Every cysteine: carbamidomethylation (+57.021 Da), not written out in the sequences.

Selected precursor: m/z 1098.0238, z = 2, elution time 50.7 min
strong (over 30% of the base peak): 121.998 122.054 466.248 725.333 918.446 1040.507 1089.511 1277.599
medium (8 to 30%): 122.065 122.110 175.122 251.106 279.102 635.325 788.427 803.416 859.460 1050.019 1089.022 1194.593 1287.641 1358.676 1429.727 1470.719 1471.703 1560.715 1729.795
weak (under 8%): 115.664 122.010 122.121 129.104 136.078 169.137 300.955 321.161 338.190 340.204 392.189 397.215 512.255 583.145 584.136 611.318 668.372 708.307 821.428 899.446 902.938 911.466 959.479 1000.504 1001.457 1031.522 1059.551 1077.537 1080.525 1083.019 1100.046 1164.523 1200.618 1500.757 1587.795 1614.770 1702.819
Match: DYLSRPADLYFEGSDQYR
P(correct): 99%
Formula: C98H139N25O33; Error: +16.5 ppm; Intensity explained: 64%; Cleavages seen: 13 of 17; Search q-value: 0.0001; From protein: Isoleucine--tRNA ligase (ileS, A0A1D2JR27); Organism: Brochothrix thermosphacta; Observed mass: 2194.033 Da; Stretches of unproven order: S4-R5, P6-A7, F11-E12, G13-S14
Identified fragments: [(175.122, "y1"), (338.190, "y2"), (466.248, "y3"), (725.333, "y6"), (1164.523, "y9"), (1277.599, "y10"), (1560.715, "y13"), (1040.507, "y17++"), (279.102, "b2"), (392.189, "b3"), (635.325, "b5"), (803.416, "b7"), (918.446, "b8"), (1031.522, "b9"), (1194.593, "b10"), (1470.719, "b12"), (1614.770, "b14"), (1729.795, "b15"), (321.161, "y2-NH3"), (708.307, "y6-NH3"), (251.106, "a2"), (1089.022, "p-H2O++"), (1089.511, "p-NH3++"), (397.215, "int PADL"), (136.078, "Imm-Y")]

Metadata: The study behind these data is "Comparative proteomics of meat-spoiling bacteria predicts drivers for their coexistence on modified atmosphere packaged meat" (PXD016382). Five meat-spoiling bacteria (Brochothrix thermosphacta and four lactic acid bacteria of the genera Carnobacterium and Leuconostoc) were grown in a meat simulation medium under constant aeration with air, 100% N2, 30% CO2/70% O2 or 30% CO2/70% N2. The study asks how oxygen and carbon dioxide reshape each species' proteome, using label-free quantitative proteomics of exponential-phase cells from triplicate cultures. Conditions of this sample: material: bacterial cells; medium: meat simulation medium; time: exponential growth phase. Protein digestion was performed with trypsin. MS2 spectra: HCD, acquired on Q Exactive HF-X.